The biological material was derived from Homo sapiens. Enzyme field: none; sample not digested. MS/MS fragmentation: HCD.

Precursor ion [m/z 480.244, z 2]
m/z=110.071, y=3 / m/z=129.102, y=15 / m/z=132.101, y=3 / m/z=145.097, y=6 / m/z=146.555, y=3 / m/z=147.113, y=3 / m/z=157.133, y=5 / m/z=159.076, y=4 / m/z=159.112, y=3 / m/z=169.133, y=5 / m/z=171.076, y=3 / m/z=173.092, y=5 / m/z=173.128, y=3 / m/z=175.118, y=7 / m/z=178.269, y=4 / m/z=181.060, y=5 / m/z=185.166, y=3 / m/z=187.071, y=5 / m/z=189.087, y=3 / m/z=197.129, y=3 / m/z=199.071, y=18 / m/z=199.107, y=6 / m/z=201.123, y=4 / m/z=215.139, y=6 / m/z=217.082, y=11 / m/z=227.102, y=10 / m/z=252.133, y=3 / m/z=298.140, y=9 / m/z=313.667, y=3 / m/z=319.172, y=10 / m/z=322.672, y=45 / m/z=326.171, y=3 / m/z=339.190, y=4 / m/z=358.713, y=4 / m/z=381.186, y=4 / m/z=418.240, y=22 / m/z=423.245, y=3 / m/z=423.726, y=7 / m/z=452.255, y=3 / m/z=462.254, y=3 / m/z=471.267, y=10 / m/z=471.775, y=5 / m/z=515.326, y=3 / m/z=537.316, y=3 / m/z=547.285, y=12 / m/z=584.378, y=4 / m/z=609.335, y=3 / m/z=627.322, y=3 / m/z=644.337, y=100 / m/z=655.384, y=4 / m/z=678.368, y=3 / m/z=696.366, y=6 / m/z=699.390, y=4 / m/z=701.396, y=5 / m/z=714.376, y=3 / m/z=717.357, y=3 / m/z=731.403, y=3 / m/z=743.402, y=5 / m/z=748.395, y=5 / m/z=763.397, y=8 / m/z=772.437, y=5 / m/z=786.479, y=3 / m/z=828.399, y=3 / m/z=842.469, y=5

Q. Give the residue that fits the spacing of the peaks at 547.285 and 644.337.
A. The gap equals 97.052 and corresponds to proline (P), which has a residue mass of 97.053.

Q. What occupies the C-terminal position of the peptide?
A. Arginine (R).

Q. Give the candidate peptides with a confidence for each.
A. ESVPEVGSR (0.99)

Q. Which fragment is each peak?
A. {"y1": 175.118, "y3": 319.172, "y4": 418.240, "y5": 547.285, "y6": 644.337, "y6 2+": 322.672, "y7": 743.402, "b2": 217.082, "y6-H2O 2+": 313.667, "b2-H2O": 199.071, "b3-H2O": 298.140, "a2": 189.087, "int. VP-CO": 169.133, "int. VP": 197.129, "int. PE-CO": 199.107, "int. PE": 227.102, "int. VPE": 326.171}

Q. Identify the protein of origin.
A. Allergin-1 (MILR1, Q7Z6M3), residues 287 to 295.